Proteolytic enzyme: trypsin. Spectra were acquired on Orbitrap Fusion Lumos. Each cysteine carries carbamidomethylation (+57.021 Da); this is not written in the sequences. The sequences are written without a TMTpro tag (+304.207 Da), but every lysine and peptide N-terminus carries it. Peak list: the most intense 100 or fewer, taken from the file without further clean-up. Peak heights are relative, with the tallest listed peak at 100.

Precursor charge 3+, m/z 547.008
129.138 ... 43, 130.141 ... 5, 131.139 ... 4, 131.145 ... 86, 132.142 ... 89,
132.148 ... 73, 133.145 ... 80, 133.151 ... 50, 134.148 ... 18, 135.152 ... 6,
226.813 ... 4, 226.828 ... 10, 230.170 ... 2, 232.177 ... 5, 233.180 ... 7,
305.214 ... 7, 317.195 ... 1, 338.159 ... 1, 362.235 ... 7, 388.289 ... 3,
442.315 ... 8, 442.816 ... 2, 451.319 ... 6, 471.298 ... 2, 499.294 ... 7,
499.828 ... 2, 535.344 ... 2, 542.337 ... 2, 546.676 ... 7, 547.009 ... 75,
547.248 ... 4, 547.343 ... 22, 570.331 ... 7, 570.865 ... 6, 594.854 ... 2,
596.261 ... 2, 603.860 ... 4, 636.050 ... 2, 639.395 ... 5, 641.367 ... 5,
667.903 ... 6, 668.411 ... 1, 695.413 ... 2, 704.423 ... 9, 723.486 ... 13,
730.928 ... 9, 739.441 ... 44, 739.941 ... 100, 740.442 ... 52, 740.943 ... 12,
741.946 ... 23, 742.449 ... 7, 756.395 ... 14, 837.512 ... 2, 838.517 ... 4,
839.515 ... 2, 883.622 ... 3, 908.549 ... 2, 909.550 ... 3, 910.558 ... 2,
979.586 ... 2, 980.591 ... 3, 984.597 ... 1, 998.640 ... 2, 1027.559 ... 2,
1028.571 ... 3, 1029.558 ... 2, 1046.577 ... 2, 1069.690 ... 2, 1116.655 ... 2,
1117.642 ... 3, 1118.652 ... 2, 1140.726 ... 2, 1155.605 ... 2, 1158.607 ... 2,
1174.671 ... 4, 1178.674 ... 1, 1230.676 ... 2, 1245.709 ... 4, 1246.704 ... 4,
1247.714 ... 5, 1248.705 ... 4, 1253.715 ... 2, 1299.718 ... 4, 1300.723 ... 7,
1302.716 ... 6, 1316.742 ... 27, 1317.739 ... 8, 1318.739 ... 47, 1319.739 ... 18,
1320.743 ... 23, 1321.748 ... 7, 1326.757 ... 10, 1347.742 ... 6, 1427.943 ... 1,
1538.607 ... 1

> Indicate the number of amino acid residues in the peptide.
Its length is 7 residues.

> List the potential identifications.
GHAADKK (confidence 99%)

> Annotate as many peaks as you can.
129.14 = reporter ion, 130.14 = reporter ion, 131.14 = reporter ion, 131.15 = reporter ion, 132.14 = reporter ion, 132.15 = reporter ion, 133.15 = reporter ion, 133.15 = reporter ion, 134.15 = reporter ion, 135.15 = reporter ion, 305.21 = whole tag, 362.24 = b1+, 442.32 = y2++, 442.82 = y2++ isotope, 451.32 = y1+, 471.30 = a2+, 499.29 = b2+, 499.83 = y3++, 535.34 = y4++, 542.34 = a3+, 547.01 = parent+++, 547.34 = parent+++ isotope, 570.33 = b3+, 570.87 = y5++, 594.85 = b6++, 639.40 = y6++, 641.37 = b4+, 756.40 = b5+, 883.62 = y2+, 998.64 = y3+, 1069.69 = y4+, 1140.73 = y5+